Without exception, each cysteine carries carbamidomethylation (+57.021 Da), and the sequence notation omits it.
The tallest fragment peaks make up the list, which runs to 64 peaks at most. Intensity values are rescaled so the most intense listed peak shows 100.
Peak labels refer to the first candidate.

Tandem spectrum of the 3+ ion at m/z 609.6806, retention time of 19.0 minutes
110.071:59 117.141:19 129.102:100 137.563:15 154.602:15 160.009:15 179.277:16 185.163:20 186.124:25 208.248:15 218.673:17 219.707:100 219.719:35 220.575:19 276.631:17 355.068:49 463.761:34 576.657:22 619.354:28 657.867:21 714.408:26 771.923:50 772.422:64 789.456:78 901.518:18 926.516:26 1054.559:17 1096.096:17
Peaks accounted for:
ion	m/z
y5	619.354
y7 +GL	789.456
y8 +H	926.516
y8(2+)	463.761
y11(2+) +FIQ	657.867
y12(2+) +L	714.408
y13(2+) +D	771.923
y15(3+) +GK	576.657
b8	901.518
a2	129.102
internal-GK	186.124
Imm-H	110.071
y13(2+)+i	772.422
Call: VGKDLFIQHGLTTNRK (highly likely)
Modifications: none
Theoretical neutral mass: 1826.0163 Da
Share of listed intensity explained: 59%
Backbone bonds with an ion: 7 of 15
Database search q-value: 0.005
Observed mass: 1826.020 Da
Stretches of unproven order: G2-K3, F6-Q8, G10-L11, T12-K16

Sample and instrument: Sample conditions: organism: Homo sapiens; material: ancient dental calculus. Enzymatic digestion was performed using trypsin.